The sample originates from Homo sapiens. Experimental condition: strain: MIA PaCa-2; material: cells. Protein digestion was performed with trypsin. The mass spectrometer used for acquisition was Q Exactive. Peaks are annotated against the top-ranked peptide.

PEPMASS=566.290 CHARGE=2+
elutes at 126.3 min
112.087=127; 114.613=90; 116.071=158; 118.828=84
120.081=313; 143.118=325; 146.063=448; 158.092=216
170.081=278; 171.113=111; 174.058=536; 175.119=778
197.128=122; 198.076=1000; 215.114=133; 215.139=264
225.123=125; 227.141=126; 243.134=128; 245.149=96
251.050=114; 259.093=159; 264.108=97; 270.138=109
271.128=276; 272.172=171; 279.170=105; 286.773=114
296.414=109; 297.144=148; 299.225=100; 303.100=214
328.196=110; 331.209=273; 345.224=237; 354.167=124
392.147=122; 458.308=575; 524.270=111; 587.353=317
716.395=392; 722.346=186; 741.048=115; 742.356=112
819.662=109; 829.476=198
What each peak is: 112.087 is R-NH3 immonium | 146.063 is a_1 | 158.092 is y_1-NH3 | 174.058 is b_1 | 175.119 is y_1 | 303.100 is b_2 | 328.196 is y_3-NH3 | 345.224 is y_3 | 458.308 is y_4 | 587.353 is y_5 | 716.395 is y_6 | 829.476 is y_7
Candidate: [Acetyl]-MELEELGIR [99%]
Mods: acetylation on the N-terminus
Theoretical neutral mass: 1130.5642 Da
Explained intensity: 41%
Bonds covered: 7 of 8
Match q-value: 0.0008
Protein match: Amidophosphoribosyltransferase (PPAT, Q06203)
Organism: Homo sapiens
Precursor neutral mass: 1130.565 Da
Residues the ladder does not order: G7-I8